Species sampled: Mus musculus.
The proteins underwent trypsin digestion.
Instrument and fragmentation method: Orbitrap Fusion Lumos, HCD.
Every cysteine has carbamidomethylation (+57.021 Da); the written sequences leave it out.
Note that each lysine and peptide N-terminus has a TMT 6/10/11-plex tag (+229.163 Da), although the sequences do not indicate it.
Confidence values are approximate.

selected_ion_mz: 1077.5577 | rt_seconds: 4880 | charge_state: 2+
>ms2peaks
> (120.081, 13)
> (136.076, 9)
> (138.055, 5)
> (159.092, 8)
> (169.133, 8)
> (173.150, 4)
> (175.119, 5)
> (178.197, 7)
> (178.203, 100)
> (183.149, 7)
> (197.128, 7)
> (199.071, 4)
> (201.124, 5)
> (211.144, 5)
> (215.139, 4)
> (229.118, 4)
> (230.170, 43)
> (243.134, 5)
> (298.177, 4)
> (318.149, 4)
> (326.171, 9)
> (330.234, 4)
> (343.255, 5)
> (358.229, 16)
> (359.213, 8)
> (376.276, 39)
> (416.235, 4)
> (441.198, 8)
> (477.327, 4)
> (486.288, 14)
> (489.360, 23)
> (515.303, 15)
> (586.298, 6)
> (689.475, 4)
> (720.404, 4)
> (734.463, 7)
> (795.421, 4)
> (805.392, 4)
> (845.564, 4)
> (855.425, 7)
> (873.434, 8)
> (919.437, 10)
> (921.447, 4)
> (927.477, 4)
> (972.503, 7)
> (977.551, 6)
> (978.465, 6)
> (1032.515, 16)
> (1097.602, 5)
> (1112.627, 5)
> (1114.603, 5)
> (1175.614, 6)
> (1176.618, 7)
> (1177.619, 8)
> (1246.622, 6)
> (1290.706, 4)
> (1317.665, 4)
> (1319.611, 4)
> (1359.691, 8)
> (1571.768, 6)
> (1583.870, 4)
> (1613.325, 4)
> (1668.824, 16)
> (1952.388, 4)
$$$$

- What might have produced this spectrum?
  QQPPDLVDFAVEYFTR 0.99

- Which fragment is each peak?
  F immonium (120.081), Y immonium (136.076), y1 (175.119), whole tag (230.170), int(PDL) (326.171), a1 (330.234), b1 (358.229), b2 (486.288), y4 (586.298), b5 (795.421), y8 (1032.515), y11 (1359.691), y13 (1571.768), y14 (1668.824)

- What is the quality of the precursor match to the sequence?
  theoretical_mz=1077.5571; error=+0.6 ppm.

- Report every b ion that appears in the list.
  b1, b2 and b5.

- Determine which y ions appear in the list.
  y1, y4, y8, y11, y13 and y14.